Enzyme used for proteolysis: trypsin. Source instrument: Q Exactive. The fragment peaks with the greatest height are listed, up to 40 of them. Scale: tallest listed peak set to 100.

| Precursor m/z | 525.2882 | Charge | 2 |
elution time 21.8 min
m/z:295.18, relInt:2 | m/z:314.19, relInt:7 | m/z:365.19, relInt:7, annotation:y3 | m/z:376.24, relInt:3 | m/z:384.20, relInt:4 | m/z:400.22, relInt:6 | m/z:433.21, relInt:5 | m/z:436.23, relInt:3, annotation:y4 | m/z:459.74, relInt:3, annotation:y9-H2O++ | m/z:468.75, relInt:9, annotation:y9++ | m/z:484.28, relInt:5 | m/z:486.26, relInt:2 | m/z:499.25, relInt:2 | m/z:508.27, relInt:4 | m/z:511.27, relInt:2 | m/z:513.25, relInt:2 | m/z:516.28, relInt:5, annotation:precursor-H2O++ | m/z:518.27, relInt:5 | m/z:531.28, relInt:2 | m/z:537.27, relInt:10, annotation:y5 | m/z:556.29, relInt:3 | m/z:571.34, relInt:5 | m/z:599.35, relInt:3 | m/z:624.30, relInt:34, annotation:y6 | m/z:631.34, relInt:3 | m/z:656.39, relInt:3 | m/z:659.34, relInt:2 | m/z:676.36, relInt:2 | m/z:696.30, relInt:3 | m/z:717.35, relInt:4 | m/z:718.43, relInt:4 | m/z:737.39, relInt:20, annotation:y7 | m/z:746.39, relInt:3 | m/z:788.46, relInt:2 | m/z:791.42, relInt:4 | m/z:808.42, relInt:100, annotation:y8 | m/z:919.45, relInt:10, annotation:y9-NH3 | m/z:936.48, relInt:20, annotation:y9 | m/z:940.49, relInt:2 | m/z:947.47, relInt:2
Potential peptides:
1. IQALSTASMK (confident, 99%)
Molecular formula: C44H80N12O15S | Error: +3.0 ppm | Explained intensity: 70% | Backbone bonds with an ion: 7 of 9 | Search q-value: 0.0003 | Protein: Uncharacterized protein (CHLRE_09g393200v5, A0A2K3DDD4) | Residues: 620-629